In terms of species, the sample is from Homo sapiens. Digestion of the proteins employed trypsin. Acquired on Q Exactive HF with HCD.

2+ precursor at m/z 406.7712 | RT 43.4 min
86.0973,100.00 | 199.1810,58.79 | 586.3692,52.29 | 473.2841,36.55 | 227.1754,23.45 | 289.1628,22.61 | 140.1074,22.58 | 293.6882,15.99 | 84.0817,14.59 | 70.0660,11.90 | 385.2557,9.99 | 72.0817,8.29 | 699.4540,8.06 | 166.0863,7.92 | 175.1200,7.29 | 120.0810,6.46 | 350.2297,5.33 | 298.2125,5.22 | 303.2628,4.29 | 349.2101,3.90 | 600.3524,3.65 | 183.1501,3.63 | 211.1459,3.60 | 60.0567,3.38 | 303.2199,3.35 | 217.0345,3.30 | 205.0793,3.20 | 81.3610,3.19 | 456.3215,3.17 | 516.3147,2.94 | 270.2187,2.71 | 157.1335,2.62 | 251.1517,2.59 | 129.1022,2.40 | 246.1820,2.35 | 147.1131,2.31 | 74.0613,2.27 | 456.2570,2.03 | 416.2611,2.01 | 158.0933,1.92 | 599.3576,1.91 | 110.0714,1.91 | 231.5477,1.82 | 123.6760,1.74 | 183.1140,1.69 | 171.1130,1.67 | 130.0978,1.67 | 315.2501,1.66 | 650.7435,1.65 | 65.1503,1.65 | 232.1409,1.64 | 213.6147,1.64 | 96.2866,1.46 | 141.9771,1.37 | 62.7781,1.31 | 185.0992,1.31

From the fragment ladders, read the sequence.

Precursor (2+) at m/z 406.7712: neutral mass 811.528 Da.

The y series goes from the C-terminus, and its starting value is water plus a proton (19.018):
y1 175.1200: +156.1022 = R
y2 232.1409: +57.0209 = G
y3 289.1628: +57.0219 = G
y? 473.2841: +184.1213 = a gap that fits A + L/I (order open)
y? 586.3692: +113.0851 = L/I
y? 699.4540: +113.0848 = L/I
Between the last y ion and the whole peptide (MH+): 113.08 = L/I

Combined: LLL[184.1213 Da]GGR. These steps give only the mass of each gap. Read L as L or I.

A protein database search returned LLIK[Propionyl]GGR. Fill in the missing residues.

184.1213 = K[Propionyl] (calculated 184.121)
The peptide's calculated mass is 811.528 Da.

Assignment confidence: 90%
Peak annotations:
y1 175.1200
y2 232.1409
y3 289.1628
y4 473.2841
y5 586.3692
y5++ 293.6882
y6 699.4540
y6++ 350.2297
b2 227.1754
y1-NH3 158.0933
y4-NH3 456.2570
a2 199.1810
internal IK[Propionyl]-CO 270.2187
internal IK[Propionyl] 298.2125
Imm-L/I 86.0973